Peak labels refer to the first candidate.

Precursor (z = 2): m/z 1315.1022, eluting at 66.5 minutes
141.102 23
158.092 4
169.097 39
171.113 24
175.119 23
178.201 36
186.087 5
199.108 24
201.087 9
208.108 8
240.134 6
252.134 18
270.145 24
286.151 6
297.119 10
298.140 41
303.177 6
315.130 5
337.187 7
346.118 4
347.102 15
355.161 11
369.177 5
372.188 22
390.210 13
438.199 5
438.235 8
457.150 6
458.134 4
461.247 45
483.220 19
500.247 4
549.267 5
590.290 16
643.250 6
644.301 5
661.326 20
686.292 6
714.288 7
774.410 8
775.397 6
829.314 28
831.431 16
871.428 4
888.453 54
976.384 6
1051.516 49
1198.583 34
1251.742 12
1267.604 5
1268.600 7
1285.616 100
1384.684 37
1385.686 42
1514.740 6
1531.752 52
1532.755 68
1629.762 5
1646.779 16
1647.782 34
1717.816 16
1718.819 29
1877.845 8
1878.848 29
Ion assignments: 175.12 y1; 303.18 y2; 390.21 y3; 461.25 y4; 590.29 y5; 661.33 y6; 774.41 y7; 831.43 y8; 888.45 y9; 1051.52 y10; 1198.58 y11; 1285.62 y12; 1384.68 y13; 1531.75 y14; 1646.78 y15; 1717.82 y16; 1877.85 y17; 199.11 b2; 270.15 b3; 438.24 b5; 158.09 y1-NH3; 286.15 y2-NH3; 644.30 y6-NH3; 871.43 y9-NH3; 1267.60 y12-H2O; 1268.60 y12-NH3; 1514.74 y14-NH3; 1629.76 y15-NH3; 252.13 b3-H2O; 549.27 b6-H2O; 171.11 a2; 141.10 internal PA-CO; 169.10 internal PA; 186.09 internal GQ; 201.09 internal AE; 240.13 internal APA; 297.12 internal EGQ-H2O; 298.14 internal PAE; 315.13 internal EGQ; 337.19 internal PAPA; 346.12 internal GQC(cam); 347.10 internal C(cam)AD; 355.16 internal PAEG; 369.18 internal APAE; 483.22 internal PAEGQ; 643.25 internal PAEGQC(cam); 1385.69 y13 13C; 1532.76 y14 13C; 1718.82 y16 13C
Possible peptides:
  TPAPAEGQC(cam)ADFVSFYGGLAEASQR (prob. 99%)
Mass error: -0.6 ppm
Intensity explained: 82%
Backbone bonds with an ion: 20 of 24
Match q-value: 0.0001
Precursor neutral mass: 2628.190 Da

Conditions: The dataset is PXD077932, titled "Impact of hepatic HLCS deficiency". Organism of origin: Mus musculus. Experimental condition: run type: fraction series; material: liver; genotype: Hlcs floxed; time: 24 h fasted; tmt mix: eGFP-injected control and iCre-injected Hlcs liver knockout; fraction: 19. The protease used was trypsin. Which instrument and fragmentation? Orbitrap Fusion Lumos and HCD.